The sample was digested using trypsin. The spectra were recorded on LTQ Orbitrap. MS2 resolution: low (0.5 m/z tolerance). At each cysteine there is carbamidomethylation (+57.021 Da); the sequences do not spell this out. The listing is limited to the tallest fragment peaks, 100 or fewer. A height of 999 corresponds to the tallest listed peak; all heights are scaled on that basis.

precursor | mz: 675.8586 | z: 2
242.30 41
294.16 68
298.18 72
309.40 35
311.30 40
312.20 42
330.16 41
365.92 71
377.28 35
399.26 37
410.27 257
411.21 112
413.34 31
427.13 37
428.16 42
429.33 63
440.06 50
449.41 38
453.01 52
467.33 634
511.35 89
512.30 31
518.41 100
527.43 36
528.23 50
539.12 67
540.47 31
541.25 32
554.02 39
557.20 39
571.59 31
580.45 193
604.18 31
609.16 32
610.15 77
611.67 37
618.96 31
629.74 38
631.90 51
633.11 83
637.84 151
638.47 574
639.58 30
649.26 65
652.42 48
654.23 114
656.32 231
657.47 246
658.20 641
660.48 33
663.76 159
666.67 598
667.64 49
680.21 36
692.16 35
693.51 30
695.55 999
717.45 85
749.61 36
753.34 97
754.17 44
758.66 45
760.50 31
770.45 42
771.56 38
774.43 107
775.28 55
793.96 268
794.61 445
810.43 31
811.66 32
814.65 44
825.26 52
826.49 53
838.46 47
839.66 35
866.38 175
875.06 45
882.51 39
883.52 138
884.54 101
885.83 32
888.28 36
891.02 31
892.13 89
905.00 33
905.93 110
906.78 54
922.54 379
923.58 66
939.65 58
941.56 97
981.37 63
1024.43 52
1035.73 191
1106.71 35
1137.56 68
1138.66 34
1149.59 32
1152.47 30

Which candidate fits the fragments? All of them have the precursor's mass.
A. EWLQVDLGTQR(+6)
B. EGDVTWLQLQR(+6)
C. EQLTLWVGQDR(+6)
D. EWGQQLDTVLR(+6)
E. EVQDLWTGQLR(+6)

EWLQVDLGTQR(+6), listed as A.

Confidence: 0.99
Fragment ions: 695.55 (y6) | 467.33 (y4) | 666.67 (prec-H2O++) | 638.47 (b5-H2O) | 794.61 (y7) | 922.54 (y8) | 410.27 (y3) | 656.32 (b5) | 580.45 (y5) | 1035.73 (y9) | 866.38 (b7-H2O) | 518.41 (y9++) | 941.56 (b8) | 753.34 (b6-H2O) | 298.18 (b2-H2O) | 429.33 (b3) | 754.17 (b6-H2O isotope) | 309.40 (y2) | 540.47 (b4-NH3) | 639.58 (b5-H2O isotope)